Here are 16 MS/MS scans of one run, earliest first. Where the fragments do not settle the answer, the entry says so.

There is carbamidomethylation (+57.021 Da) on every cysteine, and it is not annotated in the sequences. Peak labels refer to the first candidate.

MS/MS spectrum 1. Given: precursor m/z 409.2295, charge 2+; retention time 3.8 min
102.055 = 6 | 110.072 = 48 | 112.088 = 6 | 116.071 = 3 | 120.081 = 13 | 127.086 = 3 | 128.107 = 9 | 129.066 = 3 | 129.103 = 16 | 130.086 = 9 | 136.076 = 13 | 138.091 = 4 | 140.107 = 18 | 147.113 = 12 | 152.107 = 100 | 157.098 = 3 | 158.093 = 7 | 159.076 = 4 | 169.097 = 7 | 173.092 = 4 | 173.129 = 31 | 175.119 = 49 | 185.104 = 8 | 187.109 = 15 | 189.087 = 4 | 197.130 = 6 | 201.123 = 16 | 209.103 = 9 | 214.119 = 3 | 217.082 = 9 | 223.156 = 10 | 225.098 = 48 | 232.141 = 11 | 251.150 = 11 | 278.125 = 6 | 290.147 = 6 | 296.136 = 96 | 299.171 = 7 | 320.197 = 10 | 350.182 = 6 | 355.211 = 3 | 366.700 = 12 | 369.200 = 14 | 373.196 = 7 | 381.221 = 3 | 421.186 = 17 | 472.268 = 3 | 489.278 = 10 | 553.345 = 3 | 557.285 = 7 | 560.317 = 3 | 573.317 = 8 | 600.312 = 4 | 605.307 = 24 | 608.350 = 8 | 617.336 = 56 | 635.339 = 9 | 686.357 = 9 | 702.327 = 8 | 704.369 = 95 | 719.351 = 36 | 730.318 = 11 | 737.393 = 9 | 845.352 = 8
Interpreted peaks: 175.119 is y_1 +R | 489.278 is y_4 +NLS | 560.317 is y_5 +A | 617.336 is y_6 +G | 704.369 is y_7 +S | 201.123 is b_2 +IS | 158.093 is y_1-NH3 | 600.312 is y_6-NH3 | 686.357 is y_7-H2O | 173.129 is a_2 | 299.171 is internal ANL | 112.088 is imm(R-NH3)
First choice: ISGANLSR
Conf.: highly likely

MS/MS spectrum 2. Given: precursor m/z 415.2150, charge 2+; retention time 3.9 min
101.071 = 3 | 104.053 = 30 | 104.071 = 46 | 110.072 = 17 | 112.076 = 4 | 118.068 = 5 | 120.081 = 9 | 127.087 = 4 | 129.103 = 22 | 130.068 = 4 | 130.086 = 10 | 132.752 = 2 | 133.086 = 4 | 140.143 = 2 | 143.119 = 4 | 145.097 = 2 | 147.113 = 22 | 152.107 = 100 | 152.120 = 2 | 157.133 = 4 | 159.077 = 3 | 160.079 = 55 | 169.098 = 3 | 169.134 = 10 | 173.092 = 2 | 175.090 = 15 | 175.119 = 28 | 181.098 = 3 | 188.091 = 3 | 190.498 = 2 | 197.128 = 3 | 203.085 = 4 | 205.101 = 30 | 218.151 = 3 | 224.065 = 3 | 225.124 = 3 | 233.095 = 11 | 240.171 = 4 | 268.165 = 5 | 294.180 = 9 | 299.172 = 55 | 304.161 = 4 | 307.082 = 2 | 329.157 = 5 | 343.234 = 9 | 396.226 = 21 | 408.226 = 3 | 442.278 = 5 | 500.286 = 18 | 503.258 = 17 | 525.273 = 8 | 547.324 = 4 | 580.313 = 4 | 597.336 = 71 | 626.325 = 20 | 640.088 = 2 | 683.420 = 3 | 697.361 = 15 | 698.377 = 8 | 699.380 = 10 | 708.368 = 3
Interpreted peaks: nothing assigned
First choice: unknown

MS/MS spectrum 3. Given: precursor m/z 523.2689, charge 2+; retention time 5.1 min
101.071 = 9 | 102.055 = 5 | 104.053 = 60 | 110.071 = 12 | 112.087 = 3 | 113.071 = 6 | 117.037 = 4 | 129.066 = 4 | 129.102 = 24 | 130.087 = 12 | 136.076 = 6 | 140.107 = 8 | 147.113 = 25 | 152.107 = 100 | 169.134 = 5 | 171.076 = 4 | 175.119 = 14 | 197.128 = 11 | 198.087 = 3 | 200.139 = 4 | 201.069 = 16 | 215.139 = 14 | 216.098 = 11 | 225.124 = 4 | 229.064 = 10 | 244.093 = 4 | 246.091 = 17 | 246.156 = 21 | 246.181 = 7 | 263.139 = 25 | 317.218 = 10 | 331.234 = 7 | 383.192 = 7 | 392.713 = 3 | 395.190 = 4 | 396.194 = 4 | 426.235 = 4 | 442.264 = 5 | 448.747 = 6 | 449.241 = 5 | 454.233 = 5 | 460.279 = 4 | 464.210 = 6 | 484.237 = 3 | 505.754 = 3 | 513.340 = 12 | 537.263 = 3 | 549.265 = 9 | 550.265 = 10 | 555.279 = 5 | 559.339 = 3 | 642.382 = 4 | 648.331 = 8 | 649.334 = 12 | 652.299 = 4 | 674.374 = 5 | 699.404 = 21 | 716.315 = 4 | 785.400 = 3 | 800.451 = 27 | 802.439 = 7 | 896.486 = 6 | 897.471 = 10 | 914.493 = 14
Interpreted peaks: nothing assigned
First choice: no peptide assigned

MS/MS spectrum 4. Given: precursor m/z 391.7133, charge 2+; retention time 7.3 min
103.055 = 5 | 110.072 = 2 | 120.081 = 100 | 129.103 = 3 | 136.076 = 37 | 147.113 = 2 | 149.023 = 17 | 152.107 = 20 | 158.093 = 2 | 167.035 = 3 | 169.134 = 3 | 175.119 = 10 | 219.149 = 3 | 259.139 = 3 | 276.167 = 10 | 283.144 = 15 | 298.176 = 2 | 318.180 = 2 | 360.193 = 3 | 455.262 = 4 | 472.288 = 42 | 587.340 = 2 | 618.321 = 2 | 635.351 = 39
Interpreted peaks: nothing assigned
First choice: no confident match

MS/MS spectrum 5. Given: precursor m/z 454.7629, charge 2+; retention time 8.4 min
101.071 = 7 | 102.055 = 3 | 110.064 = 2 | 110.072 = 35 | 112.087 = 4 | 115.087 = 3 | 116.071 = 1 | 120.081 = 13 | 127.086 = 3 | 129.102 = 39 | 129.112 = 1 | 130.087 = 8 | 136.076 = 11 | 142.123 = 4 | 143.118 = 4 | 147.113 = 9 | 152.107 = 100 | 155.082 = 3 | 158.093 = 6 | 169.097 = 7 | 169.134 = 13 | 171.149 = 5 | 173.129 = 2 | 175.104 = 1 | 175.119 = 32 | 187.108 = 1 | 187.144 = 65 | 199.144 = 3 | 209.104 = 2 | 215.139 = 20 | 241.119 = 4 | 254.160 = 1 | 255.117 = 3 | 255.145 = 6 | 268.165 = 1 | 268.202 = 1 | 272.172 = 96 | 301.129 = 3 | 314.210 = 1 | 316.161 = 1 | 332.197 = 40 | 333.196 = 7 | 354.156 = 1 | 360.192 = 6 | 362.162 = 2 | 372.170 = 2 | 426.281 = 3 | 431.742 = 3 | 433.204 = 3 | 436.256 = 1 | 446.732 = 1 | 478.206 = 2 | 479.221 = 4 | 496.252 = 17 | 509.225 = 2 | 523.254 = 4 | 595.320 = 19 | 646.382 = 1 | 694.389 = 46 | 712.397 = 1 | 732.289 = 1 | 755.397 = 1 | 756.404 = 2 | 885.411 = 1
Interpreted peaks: 175.119 is y_1 +R | 496.252 is y_4 +YGT | 595.320 is y_5 +V | 694.389 is y_6 +V | 215.139 is b_2 +TI | 314.210 is b_3 +V | 158.093 is y_1-NH3 | 316.161 is y_3-NH3 | 479.221 is y_4-NH3 | 187.144 is a_2 | 112.087 is imm(R-NH3) | 129.112 is imm(R) | 136.076 is imm(Y)
First choice: TIVVYGTR
Conf.: more likely than not

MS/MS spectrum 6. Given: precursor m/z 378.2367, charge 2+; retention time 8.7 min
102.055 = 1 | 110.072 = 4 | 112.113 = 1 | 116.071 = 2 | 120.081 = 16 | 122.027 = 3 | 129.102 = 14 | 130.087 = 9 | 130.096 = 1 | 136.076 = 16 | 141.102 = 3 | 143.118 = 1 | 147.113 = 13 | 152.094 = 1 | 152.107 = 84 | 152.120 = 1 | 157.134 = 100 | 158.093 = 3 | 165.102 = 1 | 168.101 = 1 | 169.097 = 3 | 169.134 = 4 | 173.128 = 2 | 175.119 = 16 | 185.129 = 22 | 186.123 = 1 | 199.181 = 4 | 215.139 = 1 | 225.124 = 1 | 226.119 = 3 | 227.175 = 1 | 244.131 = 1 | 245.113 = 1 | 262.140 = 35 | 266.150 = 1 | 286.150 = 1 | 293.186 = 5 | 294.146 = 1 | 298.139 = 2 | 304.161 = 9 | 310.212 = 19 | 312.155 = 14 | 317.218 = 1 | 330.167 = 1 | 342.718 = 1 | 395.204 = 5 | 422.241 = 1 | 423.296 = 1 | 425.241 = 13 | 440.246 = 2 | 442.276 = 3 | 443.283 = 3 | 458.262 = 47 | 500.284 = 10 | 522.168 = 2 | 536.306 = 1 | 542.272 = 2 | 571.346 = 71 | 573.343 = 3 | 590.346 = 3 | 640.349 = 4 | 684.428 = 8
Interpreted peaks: nothing assigned
First choice: no reliable match

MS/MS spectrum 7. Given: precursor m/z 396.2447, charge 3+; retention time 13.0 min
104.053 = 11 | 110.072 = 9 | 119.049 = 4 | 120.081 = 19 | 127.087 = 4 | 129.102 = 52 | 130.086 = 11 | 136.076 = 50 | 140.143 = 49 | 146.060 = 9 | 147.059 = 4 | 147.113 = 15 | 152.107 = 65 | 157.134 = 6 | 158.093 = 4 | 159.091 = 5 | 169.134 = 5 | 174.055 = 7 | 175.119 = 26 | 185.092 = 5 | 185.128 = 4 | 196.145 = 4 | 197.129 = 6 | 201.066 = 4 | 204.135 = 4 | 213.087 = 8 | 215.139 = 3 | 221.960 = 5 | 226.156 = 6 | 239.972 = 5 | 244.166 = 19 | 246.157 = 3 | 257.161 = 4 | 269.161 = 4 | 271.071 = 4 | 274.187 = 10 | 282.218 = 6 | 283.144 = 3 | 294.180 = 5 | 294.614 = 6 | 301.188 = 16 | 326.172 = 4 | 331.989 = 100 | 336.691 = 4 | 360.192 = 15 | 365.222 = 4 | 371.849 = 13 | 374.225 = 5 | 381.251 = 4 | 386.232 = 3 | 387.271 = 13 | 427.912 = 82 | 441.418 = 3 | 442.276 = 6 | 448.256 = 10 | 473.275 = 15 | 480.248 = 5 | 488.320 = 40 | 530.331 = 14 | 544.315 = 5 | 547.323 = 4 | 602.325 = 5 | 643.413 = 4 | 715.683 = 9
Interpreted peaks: 147.113 is y_1 +K | 244.166 is y_2 +P | 530.331 is y_5 +GTK | 643.413 is y_6 +L | 360.192 is b_2 +YK(cr) | 473.275 is b_3 +L | 544.315 is b_4 +A | 129.102 is y_1-H2O | 130.086 is y_1-NH3 | 226.156 is y_2-H2O | 136.076 is imm(Y)
First choice: YK(cr)LALGTKPK
Conf.: highly likely

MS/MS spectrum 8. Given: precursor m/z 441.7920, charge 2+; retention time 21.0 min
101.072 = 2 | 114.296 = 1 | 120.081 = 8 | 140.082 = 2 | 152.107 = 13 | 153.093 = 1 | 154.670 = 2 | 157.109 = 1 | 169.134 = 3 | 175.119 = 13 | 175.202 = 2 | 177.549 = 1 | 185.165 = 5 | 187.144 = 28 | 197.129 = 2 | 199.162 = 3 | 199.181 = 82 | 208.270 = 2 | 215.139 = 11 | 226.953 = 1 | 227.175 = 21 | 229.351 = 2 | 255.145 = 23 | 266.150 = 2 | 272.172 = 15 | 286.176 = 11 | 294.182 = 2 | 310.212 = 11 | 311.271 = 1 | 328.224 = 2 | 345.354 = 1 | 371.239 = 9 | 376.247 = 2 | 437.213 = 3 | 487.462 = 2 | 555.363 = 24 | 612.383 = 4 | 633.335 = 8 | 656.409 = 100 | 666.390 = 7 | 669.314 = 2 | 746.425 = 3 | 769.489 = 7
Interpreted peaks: 175.119 is y_1 +R | 272.172 is y_2 +P | 371.239 is y_3 +V | 555.363 is y_5 +IA | 656.409 is y_6 +T | 769.489 is y_7 +I | 227.175 is b_2 +LI | 328.224 is b_3 +T | 157.109 is y_1-H2O | 255.145 is y_2-NH3 | 376.247 is y_7-H2O^2 | 310.212 is b_3-H2O | 199.181 is a_2 | 169.134 is internal VP-CO | 187.144 is internal IT-CO | 197.129 is internal VP | 215.139 is internal IT | 286.176 is internal TIA
First choice: LITIAVPR
Conf.: highly likely

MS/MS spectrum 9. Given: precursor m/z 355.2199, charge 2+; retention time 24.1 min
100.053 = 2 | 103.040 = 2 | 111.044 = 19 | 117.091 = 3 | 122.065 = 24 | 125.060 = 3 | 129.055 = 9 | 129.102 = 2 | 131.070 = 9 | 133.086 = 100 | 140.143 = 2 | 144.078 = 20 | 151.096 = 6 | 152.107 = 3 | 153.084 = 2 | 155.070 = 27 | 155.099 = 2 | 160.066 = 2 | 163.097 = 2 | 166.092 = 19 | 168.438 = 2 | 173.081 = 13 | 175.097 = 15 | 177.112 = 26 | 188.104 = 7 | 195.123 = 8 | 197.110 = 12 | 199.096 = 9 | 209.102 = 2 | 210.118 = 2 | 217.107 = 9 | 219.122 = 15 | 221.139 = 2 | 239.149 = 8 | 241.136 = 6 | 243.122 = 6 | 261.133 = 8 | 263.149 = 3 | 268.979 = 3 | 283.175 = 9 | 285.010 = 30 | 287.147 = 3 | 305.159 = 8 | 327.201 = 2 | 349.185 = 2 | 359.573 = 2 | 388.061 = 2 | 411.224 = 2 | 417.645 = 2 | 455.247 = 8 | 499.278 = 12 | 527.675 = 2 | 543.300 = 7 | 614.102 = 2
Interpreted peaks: nothing assigned
First choice: no reliable match

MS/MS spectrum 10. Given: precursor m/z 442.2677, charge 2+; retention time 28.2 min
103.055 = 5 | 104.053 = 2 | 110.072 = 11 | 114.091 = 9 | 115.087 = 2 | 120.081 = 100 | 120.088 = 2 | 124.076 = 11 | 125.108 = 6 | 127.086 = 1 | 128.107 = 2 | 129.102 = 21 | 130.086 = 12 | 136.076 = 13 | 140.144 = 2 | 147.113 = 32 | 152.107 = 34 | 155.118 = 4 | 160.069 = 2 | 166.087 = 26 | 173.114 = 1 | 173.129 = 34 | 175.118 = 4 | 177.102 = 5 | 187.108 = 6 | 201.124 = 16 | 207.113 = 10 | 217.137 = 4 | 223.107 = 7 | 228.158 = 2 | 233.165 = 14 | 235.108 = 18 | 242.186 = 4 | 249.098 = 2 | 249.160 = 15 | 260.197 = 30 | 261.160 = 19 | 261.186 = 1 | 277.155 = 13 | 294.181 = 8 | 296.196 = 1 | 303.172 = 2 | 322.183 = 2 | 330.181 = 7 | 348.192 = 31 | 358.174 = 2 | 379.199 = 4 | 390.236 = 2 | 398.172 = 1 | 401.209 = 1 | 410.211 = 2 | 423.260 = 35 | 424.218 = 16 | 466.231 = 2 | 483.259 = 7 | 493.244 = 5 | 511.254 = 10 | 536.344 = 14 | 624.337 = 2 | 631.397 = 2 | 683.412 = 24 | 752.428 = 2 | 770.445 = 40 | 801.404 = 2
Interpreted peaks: nothing assigned
First choice: unidentified

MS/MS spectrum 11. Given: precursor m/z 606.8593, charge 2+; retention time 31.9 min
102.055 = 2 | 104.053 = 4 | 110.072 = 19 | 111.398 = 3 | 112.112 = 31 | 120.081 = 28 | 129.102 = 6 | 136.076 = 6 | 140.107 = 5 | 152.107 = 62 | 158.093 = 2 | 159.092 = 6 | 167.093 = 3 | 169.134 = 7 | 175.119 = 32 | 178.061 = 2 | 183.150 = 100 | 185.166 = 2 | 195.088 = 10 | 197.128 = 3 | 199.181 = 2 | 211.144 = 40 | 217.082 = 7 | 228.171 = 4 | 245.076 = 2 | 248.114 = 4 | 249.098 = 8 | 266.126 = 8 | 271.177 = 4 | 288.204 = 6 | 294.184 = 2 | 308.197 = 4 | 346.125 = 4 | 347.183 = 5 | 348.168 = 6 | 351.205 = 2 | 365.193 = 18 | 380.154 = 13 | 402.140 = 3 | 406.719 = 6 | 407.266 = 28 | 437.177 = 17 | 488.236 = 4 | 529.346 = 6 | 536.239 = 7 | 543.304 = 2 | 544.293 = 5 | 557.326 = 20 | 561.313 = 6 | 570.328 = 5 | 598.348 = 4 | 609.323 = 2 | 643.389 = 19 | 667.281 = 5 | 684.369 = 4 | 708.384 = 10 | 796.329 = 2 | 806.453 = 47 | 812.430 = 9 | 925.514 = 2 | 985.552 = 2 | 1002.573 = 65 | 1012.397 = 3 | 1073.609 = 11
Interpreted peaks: nothing assigned
First choice: none found

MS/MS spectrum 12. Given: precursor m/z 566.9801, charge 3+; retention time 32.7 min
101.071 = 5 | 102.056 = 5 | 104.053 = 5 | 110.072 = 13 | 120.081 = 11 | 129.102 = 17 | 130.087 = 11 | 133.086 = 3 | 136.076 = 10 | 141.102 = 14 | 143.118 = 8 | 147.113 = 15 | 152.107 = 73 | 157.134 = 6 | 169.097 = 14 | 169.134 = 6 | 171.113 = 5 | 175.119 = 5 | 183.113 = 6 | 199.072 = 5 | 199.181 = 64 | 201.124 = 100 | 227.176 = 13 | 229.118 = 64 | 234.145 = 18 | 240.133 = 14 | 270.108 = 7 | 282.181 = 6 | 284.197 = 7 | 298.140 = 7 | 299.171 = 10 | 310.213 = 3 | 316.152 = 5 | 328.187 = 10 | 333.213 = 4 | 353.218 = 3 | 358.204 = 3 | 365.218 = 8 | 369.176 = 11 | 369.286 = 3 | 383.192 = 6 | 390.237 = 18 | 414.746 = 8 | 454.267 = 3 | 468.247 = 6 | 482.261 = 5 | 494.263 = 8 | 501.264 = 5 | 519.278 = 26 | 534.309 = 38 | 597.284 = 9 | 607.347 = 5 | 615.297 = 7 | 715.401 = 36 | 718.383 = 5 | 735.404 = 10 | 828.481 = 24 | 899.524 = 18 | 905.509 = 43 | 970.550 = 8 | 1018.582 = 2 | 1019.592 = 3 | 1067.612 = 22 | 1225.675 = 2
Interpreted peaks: nothing assigned
First choice: no peptide assigned

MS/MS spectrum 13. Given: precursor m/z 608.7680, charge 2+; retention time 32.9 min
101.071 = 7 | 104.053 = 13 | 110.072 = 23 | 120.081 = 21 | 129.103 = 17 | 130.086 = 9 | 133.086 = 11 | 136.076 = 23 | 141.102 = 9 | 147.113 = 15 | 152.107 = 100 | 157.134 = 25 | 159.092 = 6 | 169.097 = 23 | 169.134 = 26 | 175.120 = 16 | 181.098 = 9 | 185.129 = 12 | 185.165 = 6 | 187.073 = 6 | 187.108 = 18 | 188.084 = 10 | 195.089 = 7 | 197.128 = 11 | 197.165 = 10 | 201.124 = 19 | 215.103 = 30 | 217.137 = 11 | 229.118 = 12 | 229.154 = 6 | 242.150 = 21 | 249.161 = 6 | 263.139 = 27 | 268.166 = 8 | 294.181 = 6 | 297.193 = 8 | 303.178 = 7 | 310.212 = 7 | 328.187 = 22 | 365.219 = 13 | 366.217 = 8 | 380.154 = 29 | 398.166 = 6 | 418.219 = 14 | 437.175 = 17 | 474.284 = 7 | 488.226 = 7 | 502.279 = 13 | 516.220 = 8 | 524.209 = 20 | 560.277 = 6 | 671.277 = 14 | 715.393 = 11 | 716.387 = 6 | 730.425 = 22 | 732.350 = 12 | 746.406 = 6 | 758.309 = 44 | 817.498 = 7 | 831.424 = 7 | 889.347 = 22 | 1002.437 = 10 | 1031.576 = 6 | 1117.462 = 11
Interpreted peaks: nothing assigned
First choice: unassigned

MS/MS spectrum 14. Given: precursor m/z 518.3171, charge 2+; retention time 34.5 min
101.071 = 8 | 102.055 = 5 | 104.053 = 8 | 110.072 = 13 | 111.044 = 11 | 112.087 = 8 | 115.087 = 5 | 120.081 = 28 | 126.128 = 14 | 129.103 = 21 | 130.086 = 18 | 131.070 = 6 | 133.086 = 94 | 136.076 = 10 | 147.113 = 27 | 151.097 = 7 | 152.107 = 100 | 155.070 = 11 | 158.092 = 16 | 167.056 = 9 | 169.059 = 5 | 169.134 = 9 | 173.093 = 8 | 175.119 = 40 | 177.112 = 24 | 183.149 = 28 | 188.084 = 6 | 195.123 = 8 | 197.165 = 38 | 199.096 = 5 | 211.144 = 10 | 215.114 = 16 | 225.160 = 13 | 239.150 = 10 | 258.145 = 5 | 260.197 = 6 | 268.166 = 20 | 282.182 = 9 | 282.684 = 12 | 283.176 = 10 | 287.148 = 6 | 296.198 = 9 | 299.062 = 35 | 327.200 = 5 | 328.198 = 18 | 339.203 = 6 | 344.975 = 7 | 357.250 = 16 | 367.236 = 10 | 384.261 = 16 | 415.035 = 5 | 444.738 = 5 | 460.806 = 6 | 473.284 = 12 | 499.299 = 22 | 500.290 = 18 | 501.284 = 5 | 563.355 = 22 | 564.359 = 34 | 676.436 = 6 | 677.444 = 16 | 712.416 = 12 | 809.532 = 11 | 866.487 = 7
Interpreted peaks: nothing assigned
First choice: no peptide assigned

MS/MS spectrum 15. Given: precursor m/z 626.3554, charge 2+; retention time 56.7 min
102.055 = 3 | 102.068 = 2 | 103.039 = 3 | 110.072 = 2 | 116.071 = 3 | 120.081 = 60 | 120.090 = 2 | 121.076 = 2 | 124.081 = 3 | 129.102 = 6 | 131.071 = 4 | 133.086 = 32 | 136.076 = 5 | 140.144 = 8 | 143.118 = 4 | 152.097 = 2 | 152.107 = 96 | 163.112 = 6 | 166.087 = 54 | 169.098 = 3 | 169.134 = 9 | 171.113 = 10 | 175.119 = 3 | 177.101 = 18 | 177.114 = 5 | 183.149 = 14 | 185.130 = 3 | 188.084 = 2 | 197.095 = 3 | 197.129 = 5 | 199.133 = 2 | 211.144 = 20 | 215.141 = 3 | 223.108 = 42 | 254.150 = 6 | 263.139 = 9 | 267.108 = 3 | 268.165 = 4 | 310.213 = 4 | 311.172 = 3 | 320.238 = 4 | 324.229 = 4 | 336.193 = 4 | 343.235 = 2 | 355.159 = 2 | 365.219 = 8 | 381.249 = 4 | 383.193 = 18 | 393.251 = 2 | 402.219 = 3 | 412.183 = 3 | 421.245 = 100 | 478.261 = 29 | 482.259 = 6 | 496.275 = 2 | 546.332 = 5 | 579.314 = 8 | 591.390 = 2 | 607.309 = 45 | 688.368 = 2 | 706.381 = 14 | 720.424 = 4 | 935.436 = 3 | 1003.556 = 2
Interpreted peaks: nothing assigned
First choice: no peptide assigned

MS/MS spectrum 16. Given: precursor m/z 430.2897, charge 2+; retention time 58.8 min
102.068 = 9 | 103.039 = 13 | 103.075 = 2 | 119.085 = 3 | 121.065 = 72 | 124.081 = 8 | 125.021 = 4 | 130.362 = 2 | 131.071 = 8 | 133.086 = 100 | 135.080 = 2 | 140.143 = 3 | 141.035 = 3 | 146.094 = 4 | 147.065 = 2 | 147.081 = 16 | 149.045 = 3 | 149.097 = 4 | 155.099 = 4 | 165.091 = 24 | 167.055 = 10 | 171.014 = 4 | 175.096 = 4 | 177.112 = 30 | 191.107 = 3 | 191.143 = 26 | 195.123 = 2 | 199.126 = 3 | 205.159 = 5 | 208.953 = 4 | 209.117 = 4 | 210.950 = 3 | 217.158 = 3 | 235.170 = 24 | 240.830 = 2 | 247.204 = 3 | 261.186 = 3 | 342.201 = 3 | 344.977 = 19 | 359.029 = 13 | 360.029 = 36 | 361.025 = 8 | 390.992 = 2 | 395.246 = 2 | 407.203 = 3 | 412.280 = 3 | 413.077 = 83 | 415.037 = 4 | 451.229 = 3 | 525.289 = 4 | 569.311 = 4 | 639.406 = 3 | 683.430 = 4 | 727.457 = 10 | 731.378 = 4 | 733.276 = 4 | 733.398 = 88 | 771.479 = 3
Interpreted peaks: nothing assigned
First choice: not identified

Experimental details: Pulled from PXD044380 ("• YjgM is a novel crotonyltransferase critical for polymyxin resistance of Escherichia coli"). Taxonomy: Escherichia coli. Whole-cell protein digested with trypsin; crotonyl-lysine peptides enriched with anti-crotonyl resin; nanoLC on a 15 cm C18 column with a 40 min gradient; NSI Q Exactive Plus MS/MS. Conditions of this sample: material: whole-cell protein; genotype: wild type; extract: crotonyl-lysine peptide enrichment. Digest: trypsin. Fragmentation was carried out by HCD.